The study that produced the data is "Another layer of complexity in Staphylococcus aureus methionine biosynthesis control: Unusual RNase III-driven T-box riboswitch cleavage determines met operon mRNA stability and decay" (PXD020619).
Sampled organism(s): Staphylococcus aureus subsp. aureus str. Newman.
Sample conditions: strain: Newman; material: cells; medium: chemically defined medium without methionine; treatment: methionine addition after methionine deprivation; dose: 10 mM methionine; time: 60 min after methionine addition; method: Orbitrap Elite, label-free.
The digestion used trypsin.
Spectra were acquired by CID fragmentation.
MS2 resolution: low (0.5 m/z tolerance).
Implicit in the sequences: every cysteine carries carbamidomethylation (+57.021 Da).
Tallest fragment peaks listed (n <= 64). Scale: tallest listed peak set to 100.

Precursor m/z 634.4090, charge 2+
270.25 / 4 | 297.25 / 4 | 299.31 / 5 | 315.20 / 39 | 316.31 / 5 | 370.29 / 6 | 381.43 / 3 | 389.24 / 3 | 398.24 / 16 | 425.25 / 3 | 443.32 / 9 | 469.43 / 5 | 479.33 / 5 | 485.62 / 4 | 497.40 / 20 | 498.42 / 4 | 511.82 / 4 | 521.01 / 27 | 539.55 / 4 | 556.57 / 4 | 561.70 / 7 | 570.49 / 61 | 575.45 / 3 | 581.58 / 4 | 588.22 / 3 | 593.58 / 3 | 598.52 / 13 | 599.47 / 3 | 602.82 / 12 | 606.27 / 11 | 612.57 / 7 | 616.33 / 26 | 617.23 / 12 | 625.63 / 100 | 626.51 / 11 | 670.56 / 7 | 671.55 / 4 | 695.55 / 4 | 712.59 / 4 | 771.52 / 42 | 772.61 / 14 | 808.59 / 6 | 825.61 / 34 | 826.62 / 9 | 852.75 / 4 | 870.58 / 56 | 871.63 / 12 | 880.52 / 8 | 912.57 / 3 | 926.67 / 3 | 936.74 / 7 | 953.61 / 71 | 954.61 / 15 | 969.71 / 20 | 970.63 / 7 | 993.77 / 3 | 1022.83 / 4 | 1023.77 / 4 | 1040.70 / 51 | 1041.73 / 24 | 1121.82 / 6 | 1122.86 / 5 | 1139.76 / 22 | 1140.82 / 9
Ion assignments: y_3 +PAK 315.20; y_4 +K 443.32; y_5 +L 556.57; y_6 +N 670.56; y_7 +T 771.52; y_8 +V 870.58; y_9 +V 969.71; y_10 +A 1040.70; y_10++ 521.01; y_11 +V 1139.76; y_11++ 570.49; b_3 +KVA 299.31; b_4 +V 398.24; b_5 +V 497.40; b_6 +T 598.52; b_7 +N 712.59; b_8 +L 825.61; b_9 +K 953.61; y_3-H2O 297.25; y_4-H2O 425.25; b_4-NH3 381.43; b_5-H2O 479.33; b_7-NH3 695.55; b_8-NH3 808.59; a_4 370.29; a_5 469.43; precursor-H2O++ 625.63; b_5 isotope 498.42; b_6 isotope 599.47; y_7 isotope 772.61; b_8 isotope 826.62; y_8 isotope 871.63; b_9 isotope 954.61; y_9 isotope 970.63; y_10 isotope 1041.73; y_11 isotope 1140.82
Call: KVAVVTNLKPAK
Estimated confidence: 0.99
Lower-ranked matches: nothing close
Error: +0.9 ppm | Intensity explained: 81% | Bonds covered: 9 of 11 | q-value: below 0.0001 | Source protein: Methionine--tRNA ligase (metG, P67578) | Species: Staphylococcus aureus